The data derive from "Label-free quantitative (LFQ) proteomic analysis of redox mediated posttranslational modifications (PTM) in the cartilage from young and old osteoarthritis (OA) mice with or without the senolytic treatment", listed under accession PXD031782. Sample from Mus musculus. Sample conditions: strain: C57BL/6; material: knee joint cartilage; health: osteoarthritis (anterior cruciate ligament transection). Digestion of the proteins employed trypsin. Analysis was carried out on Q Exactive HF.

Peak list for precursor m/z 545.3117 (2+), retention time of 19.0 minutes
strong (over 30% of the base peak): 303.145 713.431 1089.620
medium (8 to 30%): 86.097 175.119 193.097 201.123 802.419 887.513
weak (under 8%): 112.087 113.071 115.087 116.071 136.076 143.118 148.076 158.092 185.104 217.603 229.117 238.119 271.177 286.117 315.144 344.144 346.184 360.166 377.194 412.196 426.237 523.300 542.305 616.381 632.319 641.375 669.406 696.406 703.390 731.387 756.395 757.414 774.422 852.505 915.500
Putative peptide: (cam)-YRPGTVALR (moderate, 70%)
Peak annotations: 86.097 is L/I immonium | 112.087 is R-17 immonium | 136.076 is Y immonium | 158.092 is y1-17 | 175.119 is y1 | 193.097 is a1 | 271.177 is y2-17 | 360.166 is b2-17 | 377.194 is b2 | 426.237 is int PGTVA | 616.381 is y6 | 632.319 is b5 | 696.406 is y7-17 | 703.390 is a6 | 713.431 is y7 | 731.387 is b6 | 774.422 is a7 | 802.419 is b7 | 852.505 is y8-17 | 887.513 is a8 | 915.500 is b8 | 1089.620 is precursor